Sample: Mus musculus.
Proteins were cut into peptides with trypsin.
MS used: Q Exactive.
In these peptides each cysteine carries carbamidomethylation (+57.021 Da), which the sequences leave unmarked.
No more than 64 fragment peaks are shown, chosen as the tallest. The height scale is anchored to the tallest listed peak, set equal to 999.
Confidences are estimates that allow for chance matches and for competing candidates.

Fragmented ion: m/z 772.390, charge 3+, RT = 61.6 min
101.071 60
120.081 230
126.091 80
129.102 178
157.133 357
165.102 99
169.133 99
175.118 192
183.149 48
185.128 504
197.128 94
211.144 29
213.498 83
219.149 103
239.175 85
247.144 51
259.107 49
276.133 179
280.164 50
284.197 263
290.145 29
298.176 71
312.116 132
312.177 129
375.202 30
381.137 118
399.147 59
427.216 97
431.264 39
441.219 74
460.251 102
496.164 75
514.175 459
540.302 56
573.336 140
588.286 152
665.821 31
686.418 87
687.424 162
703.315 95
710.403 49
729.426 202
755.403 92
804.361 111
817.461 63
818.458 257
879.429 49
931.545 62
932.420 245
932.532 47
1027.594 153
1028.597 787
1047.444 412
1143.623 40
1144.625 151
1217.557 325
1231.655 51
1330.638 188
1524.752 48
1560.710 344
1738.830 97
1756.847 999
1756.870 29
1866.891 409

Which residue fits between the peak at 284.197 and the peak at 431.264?
For a gap of 147.067, the match is phenylalanine (F), with residue mass 147.068.

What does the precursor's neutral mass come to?
The m/z less the proton mass (1.00728), all multiplied by 3, is 2314.148 Da.

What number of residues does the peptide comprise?
Residue count: 19.

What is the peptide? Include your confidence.
1. ALVFQPVTELK[Acetyl]DQTDFEHR (0.99)

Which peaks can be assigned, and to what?
* 175.118 = y(1)
* 312.177 = y(2)
* 441.219 = y(3)
* 588.286 = y(4)
* 703.315 = y(5)
* 804.361 = y(6)
* 932.420 = y(7)
* 1047.444 = y(8)
* 1217.557 = y(9)
* 1330.638 = y(10)
* 665.821 = y(10)++
* 1756.847 = y(14)
* 185.128 = b(2)
* 284.197 = b(3)
* 431.264 = b(4)
* 1738.830 = y(14)-H2O
* 1866.891 = y(15)-H2O
* 157.133 = a(2)
* 169.133 = PV-CO internal
* 197.128 = PV internal
* 219.149 = VF-CO internal
* 247.144 = VF internal
* 276.133 = FQ internal
* 280.164 = PVT-H2O internal
* 298.176 = PVT internal
* 375.202 = VFQ internal
* 427.216 = PVTE internal
* 540.302 = PVTEL internal
* 710.403 = PVTELK[Acetyl] internal
* 101.071 = Q immonium
* 120.081 = F immonium
* 126.091 = K(ac)-NH3 immonium

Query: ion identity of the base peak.
You are looking at y(14) at m/z 1756.847, which corresponds to the last 14 residues (PVTELKDQTDFEHR), charge 1+.

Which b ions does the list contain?
b2, b3 and b4.

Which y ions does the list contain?
y1, y2, y3, y4, y5, y6, y7, y8, y9, y10 and y14.

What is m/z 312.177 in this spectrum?
Identity of m/z 312.177: y(2) - the last 2 residues (HR), charge 1+.